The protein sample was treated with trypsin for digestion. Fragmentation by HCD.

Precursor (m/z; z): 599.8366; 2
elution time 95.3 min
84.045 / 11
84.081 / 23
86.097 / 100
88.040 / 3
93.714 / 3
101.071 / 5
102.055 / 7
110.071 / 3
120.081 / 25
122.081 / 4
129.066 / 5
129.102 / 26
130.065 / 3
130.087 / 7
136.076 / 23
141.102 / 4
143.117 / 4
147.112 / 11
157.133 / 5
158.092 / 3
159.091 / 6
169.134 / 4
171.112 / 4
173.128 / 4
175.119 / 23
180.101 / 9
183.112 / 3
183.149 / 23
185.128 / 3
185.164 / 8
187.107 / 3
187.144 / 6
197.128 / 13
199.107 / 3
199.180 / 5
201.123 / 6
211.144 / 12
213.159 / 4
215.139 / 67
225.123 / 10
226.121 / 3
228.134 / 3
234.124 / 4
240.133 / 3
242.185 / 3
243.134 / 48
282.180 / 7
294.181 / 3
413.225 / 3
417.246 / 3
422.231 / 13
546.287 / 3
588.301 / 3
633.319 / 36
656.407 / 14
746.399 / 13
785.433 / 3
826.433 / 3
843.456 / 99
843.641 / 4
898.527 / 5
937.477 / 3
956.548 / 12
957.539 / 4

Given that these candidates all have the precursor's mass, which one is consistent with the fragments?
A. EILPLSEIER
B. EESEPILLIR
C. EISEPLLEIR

A. Count of matched b and y ions: 9 for A, 1 for B and 4 for C.

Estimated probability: 0.99
Explained peaks: imm(E-H2O) (84.05), imm(L/I) (86.10), a_1 (102.06), y_1-NH3 (158.09), LS-CO internal (173.13), y_1 (175.12), LS-H2O internal (183.11), LP-CO internal (183.15), LS internal (201.12), LP internal (211.14), a_2 (215.14), b_2-H2O (225.12), b_2 (243.13), y_7-H2O(2+) (413.23), y_3 (417.25), y_7(2+) (422.23), y_4 (546.29), y_5 (633.32), y_6 (746.40), y_7-NH3 (826.43), y_7 (843.46), y_8 (956.55)